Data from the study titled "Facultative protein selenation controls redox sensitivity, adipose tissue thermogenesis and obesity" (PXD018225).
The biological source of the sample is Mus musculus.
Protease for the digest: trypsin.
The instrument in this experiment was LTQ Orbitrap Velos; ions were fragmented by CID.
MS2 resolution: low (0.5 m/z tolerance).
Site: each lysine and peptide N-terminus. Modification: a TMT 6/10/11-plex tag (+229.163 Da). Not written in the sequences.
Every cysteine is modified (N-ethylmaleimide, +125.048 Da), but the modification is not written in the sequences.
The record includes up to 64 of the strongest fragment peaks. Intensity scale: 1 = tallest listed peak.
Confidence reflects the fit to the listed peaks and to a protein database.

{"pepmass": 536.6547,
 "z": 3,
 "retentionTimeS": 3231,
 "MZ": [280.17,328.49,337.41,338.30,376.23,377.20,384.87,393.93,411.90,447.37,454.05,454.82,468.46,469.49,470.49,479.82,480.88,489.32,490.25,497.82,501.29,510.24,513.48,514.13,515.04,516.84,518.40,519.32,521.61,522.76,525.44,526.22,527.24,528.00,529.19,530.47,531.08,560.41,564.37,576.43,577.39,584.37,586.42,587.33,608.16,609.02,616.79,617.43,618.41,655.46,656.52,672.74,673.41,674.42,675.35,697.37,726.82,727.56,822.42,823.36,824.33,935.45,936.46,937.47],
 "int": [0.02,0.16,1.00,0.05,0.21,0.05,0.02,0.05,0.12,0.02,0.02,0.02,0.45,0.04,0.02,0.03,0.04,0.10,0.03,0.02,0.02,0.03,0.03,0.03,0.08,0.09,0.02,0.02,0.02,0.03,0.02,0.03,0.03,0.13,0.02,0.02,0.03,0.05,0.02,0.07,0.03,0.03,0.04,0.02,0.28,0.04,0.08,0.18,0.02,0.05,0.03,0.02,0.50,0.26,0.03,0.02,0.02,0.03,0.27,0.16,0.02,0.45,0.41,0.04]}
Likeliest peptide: NVSYEIPSLK (prob. 0.99)
Elemental formula: C68[13C]8H124N14[15N]2O21
Calculated monoisotopic mass: 1606.9336 Da
Mass error: +5.4 ppm
Explained intensity: 64%
Bonds covered: 5 of 9
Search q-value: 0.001
Measured neutral mass: 1606.942 Da
Order not shown by the fragments: N1-E5
Fragment ions: 337.41 [y4²⁺] | 673.41 [y4] | 935.45 [b6] | 468.46 [b6²⁺] | 822.42 [b5] | 674.42 [y4 13C] | 376.23 [y1] | 823.36 [b5 13C] | 411.90 [b5²⁺] | 489.32 [y2] | 516.84 [b7²⁺] | 616.79 [b9²⁺] | 576.43 [y3] | 393.93 [y5²⁺] | 655.46 [y4-H2O] | 377.20 [y1 13C] | 560.41 [b8²⁺] | 577.39 [y3 13C] | 490.25 [y2 13C]